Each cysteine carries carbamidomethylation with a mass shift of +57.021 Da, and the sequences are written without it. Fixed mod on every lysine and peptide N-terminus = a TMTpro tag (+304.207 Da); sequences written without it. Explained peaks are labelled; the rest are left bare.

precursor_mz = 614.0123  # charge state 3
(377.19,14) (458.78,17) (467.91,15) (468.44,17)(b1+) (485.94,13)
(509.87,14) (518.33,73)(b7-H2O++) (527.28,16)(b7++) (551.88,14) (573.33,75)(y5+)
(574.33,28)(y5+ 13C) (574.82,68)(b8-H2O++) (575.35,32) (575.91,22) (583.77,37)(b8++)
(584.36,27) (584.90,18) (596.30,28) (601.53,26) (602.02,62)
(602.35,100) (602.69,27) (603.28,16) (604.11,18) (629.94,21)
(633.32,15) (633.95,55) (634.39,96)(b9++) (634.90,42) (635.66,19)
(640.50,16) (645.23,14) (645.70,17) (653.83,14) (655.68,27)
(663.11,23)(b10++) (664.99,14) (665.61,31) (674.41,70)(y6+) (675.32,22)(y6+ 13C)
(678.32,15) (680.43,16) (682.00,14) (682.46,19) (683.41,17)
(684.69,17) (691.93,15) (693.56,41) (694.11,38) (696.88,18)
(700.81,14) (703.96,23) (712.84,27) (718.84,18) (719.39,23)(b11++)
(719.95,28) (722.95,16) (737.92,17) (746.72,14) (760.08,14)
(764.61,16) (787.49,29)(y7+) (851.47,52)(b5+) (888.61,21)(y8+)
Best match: YPGQTTTLTGLDIR (0.90)
Modifications: only the fixed ones
Formula: C75[13C]7H135N19[15N]2O26
Calculated monoisotopic mass: 1839.0063 Da
Precursor error: +4.8 ppm
Share of listed intensity explained: 36%
Observed mass: 1839.015 Da
Stretches of unproven order: P2-T5, D12-R14

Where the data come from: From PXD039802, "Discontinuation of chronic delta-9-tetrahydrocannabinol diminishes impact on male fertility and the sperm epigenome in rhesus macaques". Sample source (organism): Macaca mulatta. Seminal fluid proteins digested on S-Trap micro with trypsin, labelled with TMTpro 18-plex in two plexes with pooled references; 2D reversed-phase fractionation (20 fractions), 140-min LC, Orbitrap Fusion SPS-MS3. Experimental condition: run type: fraction series; material: seminal fluid; mixed conditions: pre-THC, moderate THC, heavy THC and post-discontinuation samples plus pooled reference. Cleavage enzyme: trypsin. Analysis was carried out on Orbitrap Fusion. Fragments were measured at unit resolution, so match them within 0.5 m/z.